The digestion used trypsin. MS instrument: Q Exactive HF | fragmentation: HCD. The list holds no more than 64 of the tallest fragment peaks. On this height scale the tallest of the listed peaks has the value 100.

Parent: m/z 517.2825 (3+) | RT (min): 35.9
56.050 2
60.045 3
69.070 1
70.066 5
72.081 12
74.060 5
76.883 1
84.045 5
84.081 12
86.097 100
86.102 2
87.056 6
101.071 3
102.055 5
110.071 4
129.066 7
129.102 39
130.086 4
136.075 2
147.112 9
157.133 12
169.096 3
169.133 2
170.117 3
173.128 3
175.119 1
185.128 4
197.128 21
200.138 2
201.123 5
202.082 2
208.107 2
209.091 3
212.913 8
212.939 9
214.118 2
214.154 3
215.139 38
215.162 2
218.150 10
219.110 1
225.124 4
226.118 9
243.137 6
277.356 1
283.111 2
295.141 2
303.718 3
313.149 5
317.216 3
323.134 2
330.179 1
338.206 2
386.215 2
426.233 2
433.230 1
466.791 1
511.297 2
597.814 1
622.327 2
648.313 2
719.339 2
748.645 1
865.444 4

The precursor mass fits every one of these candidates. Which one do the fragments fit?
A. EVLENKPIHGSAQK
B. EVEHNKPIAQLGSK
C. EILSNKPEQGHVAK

C (EILSNKPEQGHVAK).

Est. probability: 99%
Annotation:
86.097,immonium L/I
129.102,y1-H2O
215.139,a2
84.081,immonium K-NH3
72.081,immonium V
218.150,y2
147.112,y1
243.137,b2
87.056,immonium N
84.045,immonium E-H2O
102.055,a1
70.066,immonium P
201.123,y2-NH3
74.060,y1++
110.071,immonium H
865.444,y8
130.086,y1-NH3
225.124,b2-H2O
101.071,immonium Q
317.216,y3
60.045,immonium S
202.082,int SN
200.138,y2-H2O
511.297,y5
338.206,b3-H2O
648.313,int PEQGHV
622.327,y6-NH3
330.179,int SNK
597.814,y11++
433.230,y8++